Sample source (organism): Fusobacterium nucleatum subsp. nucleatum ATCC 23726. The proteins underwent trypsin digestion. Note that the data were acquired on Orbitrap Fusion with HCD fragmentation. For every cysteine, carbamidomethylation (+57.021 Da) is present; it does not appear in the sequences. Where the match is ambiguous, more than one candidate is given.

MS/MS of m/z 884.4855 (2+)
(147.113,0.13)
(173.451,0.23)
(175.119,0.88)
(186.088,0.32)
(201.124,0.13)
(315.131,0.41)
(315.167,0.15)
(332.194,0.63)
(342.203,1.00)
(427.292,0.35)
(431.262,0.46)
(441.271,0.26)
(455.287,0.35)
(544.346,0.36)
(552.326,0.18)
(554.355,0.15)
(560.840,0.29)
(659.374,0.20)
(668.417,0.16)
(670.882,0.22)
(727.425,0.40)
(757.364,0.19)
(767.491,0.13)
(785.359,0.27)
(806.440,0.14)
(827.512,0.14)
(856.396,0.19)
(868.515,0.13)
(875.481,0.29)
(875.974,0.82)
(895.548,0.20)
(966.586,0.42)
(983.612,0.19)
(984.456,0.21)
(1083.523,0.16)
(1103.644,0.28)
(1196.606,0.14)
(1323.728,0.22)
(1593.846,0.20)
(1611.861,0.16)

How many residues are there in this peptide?
Peptide length = 16 residues.

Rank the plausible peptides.
ANELGYHAQVILAGRR (99%)

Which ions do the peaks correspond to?
175.119: y1, 186.088: b2, 315.131: b3, 441.271: y4-H2O, 552.326: y10-NH3^2, 560.840: y10^2, 668.417: y6-NH3, 670.882: y12^2, 727.425: y13^2, 757.364: a7, 767.491: y7-NH3, 785.359: b7, 856.396: b8, 875.481: p-H2O^2, 875.974: p-NH3^2, 895.548: y8-NH3, 966.586: y9-NH3, 983.612: y9, 984.456: b9, 1083.523: b10, 1103.644: y10-NH3, 1196.606: b11, 1323.728: y12-NH3, 1593.846: b15

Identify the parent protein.
Nucleotide sugar dehydrogenase (wbtE, D5RFH2), residues 272 to 287.

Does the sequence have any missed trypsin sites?
1 altogether: after R15.

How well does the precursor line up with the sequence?
The deviation from the calculated m/z of 884.4843 is +1.4 ppm.

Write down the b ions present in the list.
b2, b3, b7, b8, b9, b10, b11 and b15.